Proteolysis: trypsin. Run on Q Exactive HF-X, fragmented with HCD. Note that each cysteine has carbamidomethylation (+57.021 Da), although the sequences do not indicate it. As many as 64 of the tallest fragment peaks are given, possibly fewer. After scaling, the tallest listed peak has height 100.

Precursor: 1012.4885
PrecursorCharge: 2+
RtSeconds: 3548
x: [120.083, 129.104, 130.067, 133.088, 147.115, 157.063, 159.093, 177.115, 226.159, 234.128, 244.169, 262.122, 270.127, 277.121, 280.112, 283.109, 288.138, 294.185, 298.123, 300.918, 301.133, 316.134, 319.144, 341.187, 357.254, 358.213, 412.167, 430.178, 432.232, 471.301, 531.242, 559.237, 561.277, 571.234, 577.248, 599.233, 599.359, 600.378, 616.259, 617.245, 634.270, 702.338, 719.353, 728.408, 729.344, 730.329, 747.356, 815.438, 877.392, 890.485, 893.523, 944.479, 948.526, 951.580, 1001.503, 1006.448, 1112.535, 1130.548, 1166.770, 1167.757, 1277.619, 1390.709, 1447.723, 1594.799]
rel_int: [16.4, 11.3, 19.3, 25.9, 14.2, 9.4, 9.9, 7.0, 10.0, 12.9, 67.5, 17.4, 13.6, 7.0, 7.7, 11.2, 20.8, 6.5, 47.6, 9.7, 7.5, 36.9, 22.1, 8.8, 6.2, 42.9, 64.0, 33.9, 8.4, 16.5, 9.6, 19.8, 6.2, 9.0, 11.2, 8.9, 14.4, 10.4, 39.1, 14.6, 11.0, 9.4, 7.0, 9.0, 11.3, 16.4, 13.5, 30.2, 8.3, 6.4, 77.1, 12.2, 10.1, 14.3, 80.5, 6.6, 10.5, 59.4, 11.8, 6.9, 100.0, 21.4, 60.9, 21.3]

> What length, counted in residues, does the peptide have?
17 residues in total.

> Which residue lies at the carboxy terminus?
The residue is lysine (K).

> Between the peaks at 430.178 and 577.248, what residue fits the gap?
The residue mass of phenylalanine (F) is 147.068, which matches the gap of 147.070.

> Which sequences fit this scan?
EWNFGLFEGESEQLNPK
Estimated probability: 0.99

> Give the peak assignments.
1277.619 = y(11) | 1001.503 = y(9) | 244.169 = y(2) | 412.167 = b(3)-H2O | 1447.723 = y(13) | 1130.548 = y(10) | 298.123 = b(2)-H2O | 358.213 = y(3) | 616.259 = b(5)-H2O | 316.134 = b(2) | 430.178 = b(3) | 815.438 = y(7) | 319.144 = internal NFG | 1390.709 = y(12) | 1594.799 = y(14) | 288.138 = a(2) | 559.237 = b(4)-H2O | 262.122 = internal NF | 471.301 = y(4) | 730.329 = b(6)-NH3 | 120.083 = imm(F) | 617.245 = b(5)-NH3 | 599.359 = y(5) | 147.115 = y(1) | 747.356 = b(6) | 234.128 = internal NF-CO | 944.479 = y(8) | 129.104 = y(1)-H2O | 729.344 = b(6)-H2O | 577.248 = b(4) | 634.270 = b(5) | 1112.535 = y(10)-H2O | 226.159 = y(2)-H2O | 159.093 = imm(W) | 728.408 = y(6) | 341.187 = y(3)-NH3 | 432.232 = internal NFGL | 877.392 = b(7)-NH3 | 301.133 = internal WN | 277.121 = internal FE | 1006.448 = b(8)-NH3

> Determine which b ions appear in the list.
b2, b3, b4, b5 and b6.

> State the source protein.
Histidine phosphatase family protein (BTBSAS_20032, A0A1D2LYI1, Brochothrix thermosphacta), residues 82 to 98.

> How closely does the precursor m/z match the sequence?
The m/z should be 1012.4734 in theory, so the error is +14.9 ppm.

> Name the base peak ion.
The peak at m/z 1277.619 belongs to y(11), i.e. the last 11 residues (FEGESEQLNPK), charge 1+.